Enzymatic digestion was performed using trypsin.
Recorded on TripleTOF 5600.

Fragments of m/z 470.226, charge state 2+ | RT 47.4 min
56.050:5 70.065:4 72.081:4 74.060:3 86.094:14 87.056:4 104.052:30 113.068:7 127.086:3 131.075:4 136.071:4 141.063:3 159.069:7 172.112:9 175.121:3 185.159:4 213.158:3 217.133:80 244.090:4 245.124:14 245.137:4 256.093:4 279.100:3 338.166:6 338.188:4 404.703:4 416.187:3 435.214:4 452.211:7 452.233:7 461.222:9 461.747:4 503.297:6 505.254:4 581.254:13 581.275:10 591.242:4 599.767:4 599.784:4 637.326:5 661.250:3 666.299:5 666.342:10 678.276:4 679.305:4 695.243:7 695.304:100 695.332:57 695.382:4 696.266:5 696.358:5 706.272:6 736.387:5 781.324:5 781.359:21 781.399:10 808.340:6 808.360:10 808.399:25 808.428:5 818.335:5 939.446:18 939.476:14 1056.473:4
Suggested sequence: MLNENYR, probability 0.99
Mods: none
Elemental formula: C39H62N12O13S
Calculated mass: 938.4280 Da
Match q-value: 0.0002
Protein's organism: Limosilactobacillus reuteri
Order not shown by the fragments: none
Ion assignments:
86.094 → imm(L/I)
87.056 → imm(N)
104.052 → imm(M)
175.121 → y1
217.133 → a2
245.137 → b2
338.188 → y2
404.703 → y6^2
435.214 → y3-NH3
452.233 → y3
461.222 → precursor-H2O^2
581.275 → y4
678.276 → y5-NH3
695.304 → y5
808.399 → y6
939.446 → precursor